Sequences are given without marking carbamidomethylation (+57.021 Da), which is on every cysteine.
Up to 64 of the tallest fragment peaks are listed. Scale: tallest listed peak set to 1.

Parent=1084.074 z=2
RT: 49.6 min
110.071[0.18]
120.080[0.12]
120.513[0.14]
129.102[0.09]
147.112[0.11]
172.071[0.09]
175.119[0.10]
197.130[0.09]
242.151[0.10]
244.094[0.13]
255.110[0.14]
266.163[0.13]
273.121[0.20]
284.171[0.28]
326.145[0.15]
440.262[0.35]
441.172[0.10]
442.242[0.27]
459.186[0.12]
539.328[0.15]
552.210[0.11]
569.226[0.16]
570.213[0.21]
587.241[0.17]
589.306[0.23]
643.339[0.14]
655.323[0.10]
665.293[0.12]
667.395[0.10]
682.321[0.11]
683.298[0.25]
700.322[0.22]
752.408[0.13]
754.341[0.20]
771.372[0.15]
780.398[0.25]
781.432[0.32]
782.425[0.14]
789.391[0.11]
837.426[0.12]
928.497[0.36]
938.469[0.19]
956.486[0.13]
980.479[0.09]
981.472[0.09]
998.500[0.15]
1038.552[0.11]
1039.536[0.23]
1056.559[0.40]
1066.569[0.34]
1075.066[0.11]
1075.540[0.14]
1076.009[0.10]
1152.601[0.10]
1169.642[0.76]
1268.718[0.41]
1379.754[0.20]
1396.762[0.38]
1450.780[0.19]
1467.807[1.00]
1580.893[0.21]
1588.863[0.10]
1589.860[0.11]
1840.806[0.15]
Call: GNTADQIAQVLQFNQVGVHK (very high)
Formula: C94H151N29O30 | Calculated monoisotopic mass: 2166.1182 Da | Matched intensity: 75% | Backbone bonds with an ion: 16 of 19 | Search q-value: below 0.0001 | Stretches of unproven order: G1-N2, A4-D5, G17-V18
Fragment matches: 110.071 immonium H, 120.080 immonium F, 129.102 y(1)-H2O+, 147.112 y(1)+, 172.071 b(2)+, 242.151 QI internal, 244.094 DQ internal, 255.110 b(3)-H2O+, 266.163 y(2)-H2O+, 273.121 b(3)+, 284.171 y(2)+, 326.145 b(4)-H2O+, 440.262 y(4)+, 441.172 b(5)-H2O+, 459.186 b(5)+, 539.328 y(5)+, 569.226 b(6)-H2O+, 570.213 b(6)-NH3+, 587.241 b(6)+, 667.395 y(6)+, 682.321 b(7)-H2O+, 683.298 b(7)-NH3+, 700.322 b(7)+, 754.341 b(8)-NH3+, 771.372 b(8)+, 781.432 y(7)+, 782.425 y(14)-NH3++, 928.497 y(8)+, 980.479 b(10)-H2O+, 981.472 b(10)-NH3+, 998.500 b(10)+, 1039.536 y(9)-NH3+, 1056.559 y(9)+, 1075.066 precursor-H2O++, 1075.540 precursor-NH3++, 1152.601 y(10)-NH3+, 1169.642 y(10)+, 1268.718 y(11)+, 1379.754 y(12)-NH3+, 1396.762 y(12)+, 1450.780 y(13)-NH3+, 1467.807 y(13)+, 1580.893 y(14)+

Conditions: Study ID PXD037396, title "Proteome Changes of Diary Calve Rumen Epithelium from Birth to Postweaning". Sample species: Bos taurus. Recorded for this sample: strain: Holstein; material: rumen epithelium. Protein digestion was performed with trypsin. Acquisition details: instrument Q Exactive HF, fragmentation HCD.